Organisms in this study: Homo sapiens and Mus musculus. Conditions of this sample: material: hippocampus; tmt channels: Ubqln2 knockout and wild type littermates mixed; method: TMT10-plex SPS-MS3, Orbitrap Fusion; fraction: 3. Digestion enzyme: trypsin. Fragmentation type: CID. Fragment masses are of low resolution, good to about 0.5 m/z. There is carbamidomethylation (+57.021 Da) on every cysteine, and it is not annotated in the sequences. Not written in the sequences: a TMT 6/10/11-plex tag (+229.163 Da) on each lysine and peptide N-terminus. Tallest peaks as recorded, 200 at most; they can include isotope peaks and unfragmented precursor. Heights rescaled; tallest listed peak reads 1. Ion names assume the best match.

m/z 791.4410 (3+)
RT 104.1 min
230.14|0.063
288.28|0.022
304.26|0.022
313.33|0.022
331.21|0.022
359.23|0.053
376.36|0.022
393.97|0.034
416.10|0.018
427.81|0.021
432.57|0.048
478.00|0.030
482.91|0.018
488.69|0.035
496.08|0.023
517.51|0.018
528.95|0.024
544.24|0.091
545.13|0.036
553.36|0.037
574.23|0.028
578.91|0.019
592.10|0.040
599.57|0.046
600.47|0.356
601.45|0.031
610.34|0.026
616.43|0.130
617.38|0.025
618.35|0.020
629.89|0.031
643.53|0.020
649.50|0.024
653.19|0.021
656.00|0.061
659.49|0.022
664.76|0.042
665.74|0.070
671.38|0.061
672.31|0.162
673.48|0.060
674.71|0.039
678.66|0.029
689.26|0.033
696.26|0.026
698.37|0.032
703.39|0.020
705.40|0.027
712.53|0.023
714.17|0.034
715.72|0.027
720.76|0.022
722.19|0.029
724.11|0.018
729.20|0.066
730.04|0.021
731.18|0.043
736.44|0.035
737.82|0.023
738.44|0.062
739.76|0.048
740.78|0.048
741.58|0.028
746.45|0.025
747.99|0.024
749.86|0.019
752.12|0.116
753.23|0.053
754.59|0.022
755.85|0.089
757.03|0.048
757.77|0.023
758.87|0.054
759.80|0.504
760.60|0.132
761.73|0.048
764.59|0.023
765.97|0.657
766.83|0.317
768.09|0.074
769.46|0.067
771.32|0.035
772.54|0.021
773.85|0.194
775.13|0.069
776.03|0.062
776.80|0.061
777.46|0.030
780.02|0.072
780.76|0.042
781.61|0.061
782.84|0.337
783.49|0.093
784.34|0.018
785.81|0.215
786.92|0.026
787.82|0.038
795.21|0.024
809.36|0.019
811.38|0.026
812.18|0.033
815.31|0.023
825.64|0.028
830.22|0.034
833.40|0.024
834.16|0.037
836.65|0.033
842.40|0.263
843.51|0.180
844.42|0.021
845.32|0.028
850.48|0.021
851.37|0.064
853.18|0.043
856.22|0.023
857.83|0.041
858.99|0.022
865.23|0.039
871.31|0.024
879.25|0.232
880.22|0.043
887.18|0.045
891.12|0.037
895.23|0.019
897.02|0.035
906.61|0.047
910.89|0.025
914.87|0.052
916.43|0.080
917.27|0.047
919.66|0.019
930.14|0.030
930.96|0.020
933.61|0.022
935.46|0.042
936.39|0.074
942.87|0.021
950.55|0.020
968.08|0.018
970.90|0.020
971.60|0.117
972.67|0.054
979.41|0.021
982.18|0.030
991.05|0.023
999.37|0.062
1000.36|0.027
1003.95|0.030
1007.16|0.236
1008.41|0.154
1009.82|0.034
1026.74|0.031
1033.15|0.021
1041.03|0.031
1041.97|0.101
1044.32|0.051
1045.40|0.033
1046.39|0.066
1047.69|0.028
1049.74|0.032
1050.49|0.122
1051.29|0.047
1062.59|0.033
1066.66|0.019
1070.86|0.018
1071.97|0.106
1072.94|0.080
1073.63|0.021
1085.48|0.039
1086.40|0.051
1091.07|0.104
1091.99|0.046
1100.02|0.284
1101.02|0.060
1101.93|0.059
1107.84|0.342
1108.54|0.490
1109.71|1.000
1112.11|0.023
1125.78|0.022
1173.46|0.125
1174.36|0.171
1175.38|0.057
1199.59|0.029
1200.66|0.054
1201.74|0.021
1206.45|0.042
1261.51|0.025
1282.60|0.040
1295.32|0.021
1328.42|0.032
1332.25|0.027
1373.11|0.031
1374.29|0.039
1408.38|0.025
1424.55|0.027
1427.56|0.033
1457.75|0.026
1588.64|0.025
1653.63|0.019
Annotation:
m/z 359.23: b1+
m/z 544.24: b3+
m/z 545.13: b3+ isotope
m/z 600.47: y9++
m/z 616.43: y6+
m/z 617.38: y6+ isotope
m/z 672.31: b4+
m/z 673.48: b4+ isotope
m/z 765.97: b9++
m/z 842.40: y8+
m/z 843.51: y8+ isotope
m/z 879.25: b11++
m/z 916.43: b6+
m/z 917.27: b6+ isotope
m/z 1050.49: b15++
m/z 1091.07: b16-NH3++ or b16-H2O++
m/z 1100.02: b16++
m/z 1173.46: b8+
Best hit: EGQQLMQEKPELAASVR
Confidence in the match: 99%
Lower-ranked matches: none found
Mass error: +3.2 ppm
Intensity explained: 22%
Stretches of unproven order: G2-Q3, L5-M6, Q7-E8, P10-E11, L12-S15